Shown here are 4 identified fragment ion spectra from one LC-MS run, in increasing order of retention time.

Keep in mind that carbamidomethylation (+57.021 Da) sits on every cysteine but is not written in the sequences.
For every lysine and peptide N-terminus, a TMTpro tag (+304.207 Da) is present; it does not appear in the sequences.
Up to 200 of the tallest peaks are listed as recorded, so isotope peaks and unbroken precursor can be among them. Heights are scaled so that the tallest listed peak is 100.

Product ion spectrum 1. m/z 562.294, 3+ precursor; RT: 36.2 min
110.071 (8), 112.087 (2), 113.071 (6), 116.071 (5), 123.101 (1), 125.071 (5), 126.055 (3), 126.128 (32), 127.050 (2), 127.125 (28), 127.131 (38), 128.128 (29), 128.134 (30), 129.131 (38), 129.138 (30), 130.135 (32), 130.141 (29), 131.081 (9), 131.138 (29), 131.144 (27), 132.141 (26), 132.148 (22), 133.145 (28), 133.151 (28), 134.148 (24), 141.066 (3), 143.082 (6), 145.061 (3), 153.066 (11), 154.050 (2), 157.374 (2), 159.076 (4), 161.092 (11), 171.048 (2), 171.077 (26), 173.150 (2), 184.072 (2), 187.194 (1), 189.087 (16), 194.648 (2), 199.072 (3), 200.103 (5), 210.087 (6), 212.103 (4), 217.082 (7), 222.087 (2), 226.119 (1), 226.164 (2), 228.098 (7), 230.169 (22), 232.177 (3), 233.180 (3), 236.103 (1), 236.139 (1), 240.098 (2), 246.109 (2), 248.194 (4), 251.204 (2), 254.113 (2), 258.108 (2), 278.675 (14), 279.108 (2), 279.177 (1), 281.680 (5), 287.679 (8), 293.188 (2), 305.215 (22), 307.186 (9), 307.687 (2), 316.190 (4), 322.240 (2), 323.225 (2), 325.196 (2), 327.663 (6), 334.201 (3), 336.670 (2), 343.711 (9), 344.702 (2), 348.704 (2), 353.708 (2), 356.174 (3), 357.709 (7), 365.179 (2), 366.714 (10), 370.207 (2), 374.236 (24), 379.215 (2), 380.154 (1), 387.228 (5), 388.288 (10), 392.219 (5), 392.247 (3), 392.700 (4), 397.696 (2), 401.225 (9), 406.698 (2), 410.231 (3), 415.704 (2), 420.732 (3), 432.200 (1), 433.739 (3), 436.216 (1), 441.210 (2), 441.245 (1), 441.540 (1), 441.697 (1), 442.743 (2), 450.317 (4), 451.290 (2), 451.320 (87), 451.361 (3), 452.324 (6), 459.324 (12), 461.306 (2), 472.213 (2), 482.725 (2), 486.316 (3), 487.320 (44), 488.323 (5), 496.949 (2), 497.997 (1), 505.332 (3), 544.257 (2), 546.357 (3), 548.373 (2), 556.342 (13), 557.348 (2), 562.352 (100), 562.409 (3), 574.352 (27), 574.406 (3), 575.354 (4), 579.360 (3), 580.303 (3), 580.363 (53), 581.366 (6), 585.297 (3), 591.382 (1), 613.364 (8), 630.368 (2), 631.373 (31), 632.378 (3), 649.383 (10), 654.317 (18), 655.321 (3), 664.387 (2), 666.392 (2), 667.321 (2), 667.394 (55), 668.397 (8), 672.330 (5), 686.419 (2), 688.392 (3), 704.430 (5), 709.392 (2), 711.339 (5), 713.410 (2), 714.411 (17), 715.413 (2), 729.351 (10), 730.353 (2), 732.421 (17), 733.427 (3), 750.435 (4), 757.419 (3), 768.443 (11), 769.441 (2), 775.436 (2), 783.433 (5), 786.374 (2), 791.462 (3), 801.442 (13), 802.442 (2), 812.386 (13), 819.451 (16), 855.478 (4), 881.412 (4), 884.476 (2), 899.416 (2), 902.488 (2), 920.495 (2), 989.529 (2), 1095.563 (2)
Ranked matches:
* S(ph)ISGTSTSEK	99%
PTMs: phosphorylation on S1
Chemical formula: C55[13C]14H120N13[15N]4O28P
Intensity explained: 72%
Species: Homo sapiens
Neutral mass: 1683.860 Da
Fragment ions:
126.13 → reporter
127.05 → int(SG-18)
127.13 → reporter
127.13 → reporter
128.13 → reporter
128.13 → reporter
129.13 → reporter
129.14 → reporter
130.14 → reporter
130.14 → reporter
131.08 → int(GT-28)
131.14 → reporter
131.14 → reporter
132.14 → reporter
132.15 → reporter
133.15 → reporter
133.15 → reporter
134.15 → reporter
141.07 → int(GT-18)
145.06 → int(SG)
159.08 → int(GT)
161.09 → int(TS-28)
171.08 → int(TS-18)
189.09 → int(TS)
199.07 → int(SE-18)
217.08 → int(SE)
226.16 → y1^2
228.10 → int(SGT-18)
246.11 → int(SGT)
281.68 → y2-18^2
305.22 → intact tag
325.20 → y3-18^2
334.20 → y3^2
451.32 → y1
452.32 → y1+i
472.21 → b1
487.32 → b2-98
488.32 → b2-98+i
562.35 → y2-18
574.35 → b3-98
575.35 → b3-98+i
580.36 → y2
581.37 → y2+i
585.30 → b2
631.37 → b4-98
632.38 → b4-98+i
649.38 → y3-18
654.32 → b3-18
655.32 → b3-18+i
667.39 → y3
668.40 → y3+i
672.33 → b3
711.34 → b4-18
729.35 → b4
730.35 → b4+i
732.42 → b5-98
733.43 → b5-98+i
750.44 → y4-18
768.44 → y4
769.44 → y4+i
812.39 → b5-18
819.45 → b6-98
855.48 → y5
899.42 → b6-18
920.50 → b7-98

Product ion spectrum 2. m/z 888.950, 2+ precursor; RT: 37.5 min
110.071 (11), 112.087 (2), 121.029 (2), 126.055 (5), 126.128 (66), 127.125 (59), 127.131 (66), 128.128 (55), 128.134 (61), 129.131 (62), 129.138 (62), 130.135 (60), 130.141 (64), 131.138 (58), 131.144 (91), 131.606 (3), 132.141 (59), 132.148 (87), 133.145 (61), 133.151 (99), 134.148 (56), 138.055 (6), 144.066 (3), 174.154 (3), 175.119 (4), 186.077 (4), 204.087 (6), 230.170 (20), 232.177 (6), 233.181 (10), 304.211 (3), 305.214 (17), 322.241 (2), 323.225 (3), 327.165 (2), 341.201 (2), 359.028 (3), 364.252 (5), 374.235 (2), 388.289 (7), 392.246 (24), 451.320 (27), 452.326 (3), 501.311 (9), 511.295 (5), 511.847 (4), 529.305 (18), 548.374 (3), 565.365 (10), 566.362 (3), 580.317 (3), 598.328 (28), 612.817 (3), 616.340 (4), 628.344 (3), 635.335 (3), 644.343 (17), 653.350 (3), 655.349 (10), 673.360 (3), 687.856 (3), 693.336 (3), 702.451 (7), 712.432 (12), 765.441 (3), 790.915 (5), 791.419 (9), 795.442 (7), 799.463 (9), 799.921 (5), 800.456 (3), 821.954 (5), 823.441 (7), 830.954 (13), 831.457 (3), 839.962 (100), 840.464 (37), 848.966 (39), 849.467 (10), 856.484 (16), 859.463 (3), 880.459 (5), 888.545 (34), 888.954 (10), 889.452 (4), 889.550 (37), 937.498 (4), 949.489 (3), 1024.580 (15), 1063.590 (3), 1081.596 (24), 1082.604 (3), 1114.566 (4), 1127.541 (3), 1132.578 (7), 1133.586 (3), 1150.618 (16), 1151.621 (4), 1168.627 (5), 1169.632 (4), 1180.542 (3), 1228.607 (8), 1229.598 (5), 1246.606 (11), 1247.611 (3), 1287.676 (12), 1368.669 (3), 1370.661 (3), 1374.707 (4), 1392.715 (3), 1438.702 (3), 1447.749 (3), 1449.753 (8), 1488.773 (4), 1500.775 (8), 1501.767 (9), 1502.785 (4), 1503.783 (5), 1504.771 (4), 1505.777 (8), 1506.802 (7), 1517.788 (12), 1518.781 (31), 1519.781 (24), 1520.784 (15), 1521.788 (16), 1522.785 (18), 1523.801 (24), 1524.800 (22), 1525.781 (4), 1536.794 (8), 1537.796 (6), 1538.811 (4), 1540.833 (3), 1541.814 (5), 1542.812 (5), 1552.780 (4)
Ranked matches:
* SHS(ph)GPAGSFNK	99%
PTMs: phosphorylation on S3
Chemical formula: C62[13C]14H120N17[15N]4O25P
Intensity explained: 71%
Species: Homo sapiens
Neutral mass: 1775.885 Da
Fragment ions:
110.07 → imm H
126.13 → reporter
127.13 → reporter
127.13 → reporter
128.13 → reporter
128.13 → reporter
129.13 → reporter
129.14 → reporter
130.14 → reporter
130.14 → reporter
131.14 → reporter
131.14 → reporter
132.14 → reporter
132.15 → reporter
133.15 → reporter
133.15 → reporter
134.15 → reporter
305.21 → intact tag
364.25 → a1
392.25 → b1
451.32 → y1
452.33 → y1+i
501.31 → a2
511.30 → b2-18
529.31 → b2
565.37 → y2
598.33 → b3-98
644.34 → y10-98^2
655.35 → b4-98
693.34 → y10^2
712.43 → y3
799.46 → y4
823.44 → b6-98
839.96 → p-98^2
840.46 → p-98^2+i
856.48 → y5
880.46 → b7-98
888.95 → p^2
889.45 → p^2+i
1024.58 → y7
1063.59 → y8-18
1081.60 → y8
1082.60 → y8+i
1114.57 → b9-98
1150.62 → y9-98
1151.62 → y9-98+i
1228.61 → b10-98
1287.68 → y10-98

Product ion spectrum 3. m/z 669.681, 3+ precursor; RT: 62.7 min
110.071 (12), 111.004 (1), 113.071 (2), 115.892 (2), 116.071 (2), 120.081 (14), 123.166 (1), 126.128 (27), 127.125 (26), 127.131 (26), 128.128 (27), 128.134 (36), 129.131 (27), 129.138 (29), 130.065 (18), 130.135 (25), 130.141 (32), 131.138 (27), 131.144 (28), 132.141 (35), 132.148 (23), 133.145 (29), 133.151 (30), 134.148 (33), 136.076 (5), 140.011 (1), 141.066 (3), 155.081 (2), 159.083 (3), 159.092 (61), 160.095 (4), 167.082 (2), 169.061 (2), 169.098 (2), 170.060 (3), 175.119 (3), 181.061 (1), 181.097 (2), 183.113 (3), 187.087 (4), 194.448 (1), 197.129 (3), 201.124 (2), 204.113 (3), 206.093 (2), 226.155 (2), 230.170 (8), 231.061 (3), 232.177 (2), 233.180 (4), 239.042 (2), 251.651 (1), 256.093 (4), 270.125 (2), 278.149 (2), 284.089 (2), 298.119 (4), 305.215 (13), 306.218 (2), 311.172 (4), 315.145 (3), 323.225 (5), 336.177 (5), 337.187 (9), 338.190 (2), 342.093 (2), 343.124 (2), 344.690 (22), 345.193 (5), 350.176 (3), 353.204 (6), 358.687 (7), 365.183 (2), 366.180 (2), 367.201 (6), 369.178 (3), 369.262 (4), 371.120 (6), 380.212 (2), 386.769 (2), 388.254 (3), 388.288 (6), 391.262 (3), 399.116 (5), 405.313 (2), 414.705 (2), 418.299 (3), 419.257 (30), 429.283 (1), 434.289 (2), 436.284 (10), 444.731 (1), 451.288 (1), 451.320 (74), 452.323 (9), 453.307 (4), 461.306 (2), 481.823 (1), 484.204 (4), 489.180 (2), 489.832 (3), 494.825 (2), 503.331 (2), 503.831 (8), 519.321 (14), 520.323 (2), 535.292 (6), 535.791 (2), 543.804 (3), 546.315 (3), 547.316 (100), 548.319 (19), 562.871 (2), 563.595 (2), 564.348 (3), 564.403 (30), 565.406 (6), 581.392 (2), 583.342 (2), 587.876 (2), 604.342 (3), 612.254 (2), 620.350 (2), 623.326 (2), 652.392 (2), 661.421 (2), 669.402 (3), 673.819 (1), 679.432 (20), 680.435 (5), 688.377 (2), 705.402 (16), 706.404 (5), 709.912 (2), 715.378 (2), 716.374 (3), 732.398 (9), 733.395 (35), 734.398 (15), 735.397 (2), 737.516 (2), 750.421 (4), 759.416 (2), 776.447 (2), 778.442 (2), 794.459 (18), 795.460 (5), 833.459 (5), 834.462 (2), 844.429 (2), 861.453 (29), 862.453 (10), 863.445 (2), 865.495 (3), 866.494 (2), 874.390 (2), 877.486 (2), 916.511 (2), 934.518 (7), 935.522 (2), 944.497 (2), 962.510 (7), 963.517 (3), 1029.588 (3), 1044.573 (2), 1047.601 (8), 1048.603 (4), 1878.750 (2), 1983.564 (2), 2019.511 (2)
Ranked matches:
* NQWQLS(ph)ADDLK as its M+1 isotope	99%
PTMs: phosphorylation on S6
Chemical formula: C73[13C]14H139N18[15N]4O29P
Intensity explained: 73%
Species: Homo sapiens
Neutral mass: 2006.021 Da (M+1 peak)
Fragment ions:
126.13 → reporter
127.13 → reporter
127.13 → reporter
128.13 → reporter
128.13 → reporter
129.13 → reporter
129.14 → reporter
130.14 → reporter
130.14 → reporter
131.14 → reporter
131.14 → reporter
132.14 → reporter
132.15 → reporter
133.15 → reporter
133.15 → reporter
134.15 → reporter
159.09 → imm W
160.10 → imm W+i
231.06 → int(DD)
239.04 → int(S(ph)A)
305.22 → intact tag
306.22 → intact tag+i
315.15 → int(QW)
391.26 → a1
419.26 → b1
434.29 → y1-17
451.32 → y1
452.32 → y1+i
519.32 → a2
520.32 → a2+i
547.32 → b2
548.32 → b2+i
564.40 → y2
565.41 → y2+i
661.42 → y3-18
679.43 → y3
680.44 → y3+i
705.40 → a3
706.40 → a3+i
715.38 → b3-18
716.37 → b3-17
733.40 → b3
734.40 → b3+i
735.40 → b3+2i
776.45 → y4-18
794.46 → y4
795.46 → y4+i
833.46 → a4
834.46 → a4+i
844.43 → b4-17
861.45 → b4
862.45 → b4+i
865.50 → y5
866.49 → y5+i
934.52 → y6-98
935.52 → y6-98+i
1047.60 → y7-98
1048.60 → y7-98+i

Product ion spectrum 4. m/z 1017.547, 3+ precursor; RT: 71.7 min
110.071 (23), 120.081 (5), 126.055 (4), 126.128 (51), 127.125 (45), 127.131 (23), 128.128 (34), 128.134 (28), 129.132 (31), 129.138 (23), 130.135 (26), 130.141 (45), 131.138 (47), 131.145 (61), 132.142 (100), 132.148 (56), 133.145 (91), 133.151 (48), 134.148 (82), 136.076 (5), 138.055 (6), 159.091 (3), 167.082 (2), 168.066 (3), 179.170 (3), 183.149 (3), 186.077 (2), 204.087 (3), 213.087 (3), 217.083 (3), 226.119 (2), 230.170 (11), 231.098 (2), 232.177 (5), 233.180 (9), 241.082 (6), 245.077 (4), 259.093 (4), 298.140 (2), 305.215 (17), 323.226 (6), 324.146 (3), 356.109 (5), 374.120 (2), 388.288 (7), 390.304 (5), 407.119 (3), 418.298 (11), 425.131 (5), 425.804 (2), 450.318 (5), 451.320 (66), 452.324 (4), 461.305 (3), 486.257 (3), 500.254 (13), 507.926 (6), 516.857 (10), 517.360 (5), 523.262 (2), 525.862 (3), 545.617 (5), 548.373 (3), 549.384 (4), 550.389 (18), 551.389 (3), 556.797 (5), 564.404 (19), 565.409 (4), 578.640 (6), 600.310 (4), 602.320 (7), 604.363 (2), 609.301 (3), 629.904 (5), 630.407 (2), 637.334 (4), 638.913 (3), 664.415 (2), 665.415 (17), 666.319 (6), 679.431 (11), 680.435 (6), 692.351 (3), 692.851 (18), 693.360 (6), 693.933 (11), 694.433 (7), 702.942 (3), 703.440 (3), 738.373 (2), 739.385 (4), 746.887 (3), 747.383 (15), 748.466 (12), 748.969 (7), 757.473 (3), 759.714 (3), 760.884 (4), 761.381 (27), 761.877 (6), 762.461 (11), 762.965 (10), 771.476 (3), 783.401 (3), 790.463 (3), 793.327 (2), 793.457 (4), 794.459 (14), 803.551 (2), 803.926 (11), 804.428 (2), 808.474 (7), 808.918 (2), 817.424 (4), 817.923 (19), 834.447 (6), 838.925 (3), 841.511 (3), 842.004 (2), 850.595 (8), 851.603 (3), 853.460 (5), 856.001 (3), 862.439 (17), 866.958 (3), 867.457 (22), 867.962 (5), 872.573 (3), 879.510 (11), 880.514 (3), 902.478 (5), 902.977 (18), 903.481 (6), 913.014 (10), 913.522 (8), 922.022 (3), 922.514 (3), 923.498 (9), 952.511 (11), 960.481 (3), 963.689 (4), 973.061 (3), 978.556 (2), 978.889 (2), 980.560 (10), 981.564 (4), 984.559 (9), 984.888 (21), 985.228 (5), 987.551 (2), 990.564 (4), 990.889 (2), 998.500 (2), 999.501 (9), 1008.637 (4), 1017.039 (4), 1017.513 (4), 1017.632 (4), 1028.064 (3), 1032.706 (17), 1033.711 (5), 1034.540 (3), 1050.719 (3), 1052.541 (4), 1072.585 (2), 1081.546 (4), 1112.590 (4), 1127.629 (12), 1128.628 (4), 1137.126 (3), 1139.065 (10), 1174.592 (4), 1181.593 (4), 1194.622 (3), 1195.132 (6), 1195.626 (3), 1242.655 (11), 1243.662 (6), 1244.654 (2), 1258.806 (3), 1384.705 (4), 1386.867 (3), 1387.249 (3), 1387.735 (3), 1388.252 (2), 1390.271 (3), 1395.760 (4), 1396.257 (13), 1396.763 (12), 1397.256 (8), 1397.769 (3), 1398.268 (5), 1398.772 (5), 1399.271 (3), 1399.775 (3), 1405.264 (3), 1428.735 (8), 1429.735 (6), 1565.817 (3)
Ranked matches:
* LKIS(ph)PEQHWDFTAEDLK as its M+1 isotope	99%
PTMs: phosphorylation on S4
Chemical formula: C118[13C]21H217N26[15N]6O41P
Intensity explained: 63%
Species: Homo sapiens
Neutral mass: 3049.619 Da (M+1 peak)
Fragment ions:
110.07 → imm H
120.08 → imm F
126.13 → reporter
127.13 → reporter
127.13 → reporter
128.13 → reporter
128.13 → reporter
129.13 → reporter
129.14 → reporter
130.14 → reporter
130.14 → reporter
131.14 → reporter
131.15 → reporter
132.14 → reporter
132.15 → reporter
133.15 → reporter
133.15 → reporter
134.15 → reporter
159.09 → imm W
305.22 → intact tag
390.30 → a1
418.30 → b1
425.80 → b2^2
451.32 → y1
452.32 → y1+i
516.86 → b4-98^2
517.36 → b4-98^2+i
564.40 → y2
565.41 → y2+i
629.90 → b6-98^2
630.41 → b6-98^2+i
679.43 → y3
680.44 → y3+i
693.93 → b7-98^2
694.43 → b7-98^2+i
762.46 → b8-98^2
762.97 → b8-98^2+i
783.40 → y10^2
790.46 → y4-18
793.33 → int(PEQHWD)
808.47 → y4
850.60 → b2
851.60 → b2+i
879.51 → y5
880.51 → y5+i
913.01 → b10-98^2
913.52 → b10-98^2+i
960.48 → y13^2
963.69 → b3
980.56 → y6
981.56 → y6+i
984.56 → p-98^3
984.89 → p-98^3+i
985.23 → p-98^3+2i
1032.71 → b4-98
1033.71 → b4-98+i
1072.59 → b13-98^2
1127.63 → y7
1128.63 → y7+i
1194.62 → b15-98^2
1195.13 → b15-98^2+i
1195.63 → b15-98^2+2i
1242.66 → y8
1243.66 → y8+i
1258.81 → b6-98
1386.87 → b7-98
1428.74 → y9
1429.74 → y9+i

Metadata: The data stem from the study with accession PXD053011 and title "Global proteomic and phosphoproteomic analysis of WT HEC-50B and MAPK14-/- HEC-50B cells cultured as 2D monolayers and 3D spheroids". The origin of the sample is Homo sapiens. Protein digestion was performed with trypsin. Recorded with HCD fragmentation (instrument: Orbitrap Exploris 480).